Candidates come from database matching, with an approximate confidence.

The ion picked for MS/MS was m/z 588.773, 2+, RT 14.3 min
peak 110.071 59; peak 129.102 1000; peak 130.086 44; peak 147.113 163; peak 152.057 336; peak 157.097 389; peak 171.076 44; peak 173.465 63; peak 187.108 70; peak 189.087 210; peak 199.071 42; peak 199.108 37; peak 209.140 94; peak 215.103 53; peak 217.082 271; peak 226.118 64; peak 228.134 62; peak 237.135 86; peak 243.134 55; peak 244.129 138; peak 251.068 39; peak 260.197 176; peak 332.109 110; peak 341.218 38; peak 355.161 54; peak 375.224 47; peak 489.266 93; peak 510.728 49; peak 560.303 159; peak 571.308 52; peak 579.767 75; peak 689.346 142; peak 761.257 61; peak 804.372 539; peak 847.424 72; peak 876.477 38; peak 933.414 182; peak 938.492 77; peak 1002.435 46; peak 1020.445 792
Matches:
  GVSEDEANDIK (prob. 99%)
Modified residues: none; Chemical formula: C47H77N13O22; Bonds covered: 9 of 10; Measured neutral mass: 1175.531 Da; Residues the ladder does not order: G1-V2
Interpreted peaks:
peak 110.071 59 [?]; peak 129.102 1000 [a2]; peak 130.086 44 [y1-NH3]; peak 147.113 163 [y1]; peak 152.057 336 [?]; peak 157.097 389 [b2]; peak 171.076 44 [?]; peak 173.465 63 [?]; peak 187.108 70 [int VS]; peak 189.087 210 [int SE-CO]; peak 199.071 42 [int SE-H2O]; peak 199.108 37 [?]; peak 209.140 94 [?]; peak 215.103 53 [?]; peak 217.082 271 [int SE]; peak 226.118 64 [b3-H2O]; peak 228.134 62 [?]; peak 237.135 86 [?]; peak 243.134 55 [?]; peak 244.129 138 [b3]; peak 251.068 39 [?]; peak 260.197 176 [y2]; peak 332.109 110 [int SED]; peak 341.218 38 [?]; peak 355.161 54 [b4-H2O]; peak 375.224 47 [y3]; peak 489.266 93 [y4]; peak 510.728 49 [y9++]; peak 560.303 159 [y5]; peak 571.308 52 [?]; peak 579.767 75 [precursor-H2O++]; peak 689.346 142 [y6]; peak 761.257 61 [?]; peak 804.372 539 [y7]; peak 847.424 72 [?]; peak 876.477 38 [?]; peak 933.414 182 [y8]; peak 938.492 77 [?]; peak 1002.435 46 [y9-H2O]; peak 1020.445 792 [y9]

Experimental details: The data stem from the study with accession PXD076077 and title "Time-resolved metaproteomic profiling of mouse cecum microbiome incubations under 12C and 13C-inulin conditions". Cecal microbial cells incubated anaerobically at 37 °C in 10-fold diluted Gifu medium with 4 g/l inulin or U-13C-inulin; proteins trypsin-digested; label-free DDA LC-MS/MS on Orbitrap Fusion. Proteins were cut into peptides with trypsin. The spectra come from Orbitrap Fusion, and fragmentation was by HCD.